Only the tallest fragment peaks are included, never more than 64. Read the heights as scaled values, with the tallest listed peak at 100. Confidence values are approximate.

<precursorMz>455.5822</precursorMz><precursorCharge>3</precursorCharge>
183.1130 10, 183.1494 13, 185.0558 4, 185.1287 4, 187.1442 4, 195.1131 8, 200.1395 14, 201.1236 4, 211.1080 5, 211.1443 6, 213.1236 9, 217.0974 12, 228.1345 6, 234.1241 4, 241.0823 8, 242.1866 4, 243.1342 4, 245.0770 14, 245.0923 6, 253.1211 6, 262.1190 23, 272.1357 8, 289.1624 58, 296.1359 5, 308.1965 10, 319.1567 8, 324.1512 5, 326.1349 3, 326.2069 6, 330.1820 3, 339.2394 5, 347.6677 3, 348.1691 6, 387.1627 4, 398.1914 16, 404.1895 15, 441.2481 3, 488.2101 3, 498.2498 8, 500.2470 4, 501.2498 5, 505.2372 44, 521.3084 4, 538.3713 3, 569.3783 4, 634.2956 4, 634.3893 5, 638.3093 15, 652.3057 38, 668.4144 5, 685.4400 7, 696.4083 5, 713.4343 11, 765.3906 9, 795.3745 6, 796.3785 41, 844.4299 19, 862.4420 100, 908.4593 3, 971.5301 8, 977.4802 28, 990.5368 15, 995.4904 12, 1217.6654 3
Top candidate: FNIKPIFTDNR [99%]
Mods: none | Chemical formula: C63H97N17O17 | Monoisotopic mass: 1363.7248 Da | Explained intensity: 58% | Backbone bonds with an ion: 9 of 10 | Source protein: Acetyl-CoA carboxylase (ACC1, Q00955) | Protein positions: 1308-1318 | Residues the ladder does not order: N10-R11
Ions assigned: y7 = 862.4420, y2 = 289.1624, y4 = 505.2372, y5 = 652.3057, b2 = 262.1190, y7-18 = 844.4299, y3 = 404.1895, y8 = 990.5368, internal-NI-28 = 200.1395, internal-PI-28 = 183.1494, b6 = 713.4343, y6 = 765.3906, y2-17 = 272.1357, a6 = 685.4400, b2-17 = 245.0923, y4^2 = 253.1211, internal-PI = 211.1443, internal-NI = 228.1345, b6-17 = 696.4083, internal-IKP = 339.2394, internal-IK = 242.1866, y5-18 = 634.2956, a2 = 234.1241, y3-17 = 387.1627, y4-17 = 488.2101, y10 = 1217.6654

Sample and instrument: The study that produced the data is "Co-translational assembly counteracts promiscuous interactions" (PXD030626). The biological material was derived from Saccharomyces cerevisiae. Recorded for this sample: material: affinity pull-down eluate. The sample was digested using trypsin. Acquired on Orbitrap Fusion Lumos. Note that fragments of known charge are reported as if singly charged.